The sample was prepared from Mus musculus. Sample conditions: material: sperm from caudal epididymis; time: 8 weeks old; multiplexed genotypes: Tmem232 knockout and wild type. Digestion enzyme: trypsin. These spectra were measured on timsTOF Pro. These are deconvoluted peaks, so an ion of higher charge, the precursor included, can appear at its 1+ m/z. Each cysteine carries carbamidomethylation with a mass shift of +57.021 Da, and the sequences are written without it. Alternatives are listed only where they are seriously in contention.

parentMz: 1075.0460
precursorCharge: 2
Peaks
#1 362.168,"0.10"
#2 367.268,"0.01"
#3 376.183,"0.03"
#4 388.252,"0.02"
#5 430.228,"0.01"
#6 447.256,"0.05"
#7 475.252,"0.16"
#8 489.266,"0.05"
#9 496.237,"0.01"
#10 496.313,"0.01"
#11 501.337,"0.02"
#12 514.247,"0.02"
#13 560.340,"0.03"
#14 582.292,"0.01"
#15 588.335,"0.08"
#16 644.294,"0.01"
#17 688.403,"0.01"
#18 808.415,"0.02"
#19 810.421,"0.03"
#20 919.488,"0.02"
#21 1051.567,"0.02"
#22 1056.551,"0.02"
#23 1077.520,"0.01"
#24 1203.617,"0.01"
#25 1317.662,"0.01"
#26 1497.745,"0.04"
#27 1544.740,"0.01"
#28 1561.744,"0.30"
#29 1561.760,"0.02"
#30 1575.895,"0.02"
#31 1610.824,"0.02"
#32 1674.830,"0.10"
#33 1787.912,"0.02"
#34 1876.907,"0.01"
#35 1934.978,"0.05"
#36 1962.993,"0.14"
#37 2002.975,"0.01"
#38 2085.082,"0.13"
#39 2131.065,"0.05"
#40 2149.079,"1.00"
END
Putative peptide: VDFILPM(ox)NFHMTGELLQK
Estimated confidence: 0.70
Next best: VDFILP(ox)MNFHMTGELLQK [0.25]
These differ only in where the modification sits.
Precursor neutral mass: 2148.077 Da
Labelled peaks, assuming the first:
362.17  b3
376.18  int DFI
388.25  y3
447.26  a4
475.25  b4
489.27  int DFIL
501.34  y4
560.34  a5
588.34  b5
919.49  y8
1056.55  y9
1203.62  y10
1317.66  y11
1497.75  y13-CH4SO
1544.74  y13-NH3
1561.74  y13
1610.82  y14-CH4SO
1674.83  y14
1787.91  y15
1934.98  y16
2002.98  b17
2149.08  parent